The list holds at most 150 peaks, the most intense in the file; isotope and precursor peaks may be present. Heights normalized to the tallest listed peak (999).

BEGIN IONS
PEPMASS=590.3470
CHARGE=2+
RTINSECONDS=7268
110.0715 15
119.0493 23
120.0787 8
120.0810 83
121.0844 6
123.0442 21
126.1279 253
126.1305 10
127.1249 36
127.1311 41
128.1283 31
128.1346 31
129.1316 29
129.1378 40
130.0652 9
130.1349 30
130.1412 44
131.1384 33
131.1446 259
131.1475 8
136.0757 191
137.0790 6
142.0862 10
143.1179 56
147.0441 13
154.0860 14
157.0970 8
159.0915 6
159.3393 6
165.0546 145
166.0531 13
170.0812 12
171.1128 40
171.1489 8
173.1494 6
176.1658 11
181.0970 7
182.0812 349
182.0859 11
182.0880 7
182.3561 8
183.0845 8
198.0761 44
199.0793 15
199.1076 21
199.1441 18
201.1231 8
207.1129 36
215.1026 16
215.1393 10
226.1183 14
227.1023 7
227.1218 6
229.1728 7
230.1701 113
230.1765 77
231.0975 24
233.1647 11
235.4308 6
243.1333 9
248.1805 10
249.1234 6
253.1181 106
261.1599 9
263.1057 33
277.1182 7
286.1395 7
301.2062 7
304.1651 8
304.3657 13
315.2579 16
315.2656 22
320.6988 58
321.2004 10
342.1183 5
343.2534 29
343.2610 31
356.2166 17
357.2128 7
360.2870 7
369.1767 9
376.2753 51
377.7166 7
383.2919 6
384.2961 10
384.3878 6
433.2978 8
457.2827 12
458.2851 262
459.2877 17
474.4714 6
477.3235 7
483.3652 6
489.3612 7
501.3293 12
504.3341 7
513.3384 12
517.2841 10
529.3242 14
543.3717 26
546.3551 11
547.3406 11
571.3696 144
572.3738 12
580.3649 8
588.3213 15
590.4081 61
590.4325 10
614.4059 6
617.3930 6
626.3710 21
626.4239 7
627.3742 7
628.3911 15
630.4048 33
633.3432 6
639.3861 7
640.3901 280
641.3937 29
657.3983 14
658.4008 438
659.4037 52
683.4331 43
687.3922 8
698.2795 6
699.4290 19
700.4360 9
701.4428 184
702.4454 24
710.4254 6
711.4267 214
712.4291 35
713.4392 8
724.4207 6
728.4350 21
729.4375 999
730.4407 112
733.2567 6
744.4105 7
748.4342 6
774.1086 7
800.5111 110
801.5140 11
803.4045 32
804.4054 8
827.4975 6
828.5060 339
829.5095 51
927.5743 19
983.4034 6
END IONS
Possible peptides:
* [TMT6plex]-IDISAVVAY	0.99
Formula: C52[13C]4H91N10[15N]O16
Mass error: +3.8 ppm
Precursor neutral mass: 1178.679 Da
Identified fragments: 126.13 reporter, 126.13 reporter, 127.12 reporter, 127.13 reporter, 128.13 reporter, 128.13 reporter, 129.13 reporter, 129.14 reporter, 130.13 reporter, 130.14 reporter, 131.14 reporter, 131.14 reporter, 131.15 reporter, 136.08 immonium Y, 137.08 immonium Y+i, 143.12 int. AV-CO, 171.11 int. AV, 171.15 int. VV-CO, 182.08 y(1), 199.14 int. VV, 201.12 int. IS, 230.17 whole tag, 253.12 y(2), 315.26 a(1), 343.25 b(1), 357.21 int. SAVV, 458.29 b(2), 459.29 b(2)+i, 543.37 a(3), 571.37 b(3), 572.37 b(3)+i, 630.40 a(4), 640.39 b(4)-H2O, 641.39 b(4)-H2O+i, 658.40 b(4), 659.40 b(4)+i, 701.44 a(5), 702.45 a(5)+i, 711.43 b(5)-H2O, 712.43 b(5)-H2O+i, 729.44 b(5), 730.44 b(5)+i, 800.51 a(6), 801.51 a(6)+i, 828.51 b(6), 829.51 b(6)+i, 927.57 b(7)

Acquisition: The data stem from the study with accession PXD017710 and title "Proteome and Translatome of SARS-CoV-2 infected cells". Sample from Homo sapiens. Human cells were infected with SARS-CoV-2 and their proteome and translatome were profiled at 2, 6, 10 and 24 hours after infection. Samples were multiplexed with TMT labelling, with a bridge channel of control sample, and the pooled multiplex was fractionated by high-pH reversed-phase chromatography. Cleavage enzyme: trypsin. The instrument in this experiment was Q Exactive HF; ions were fragmented by HCD.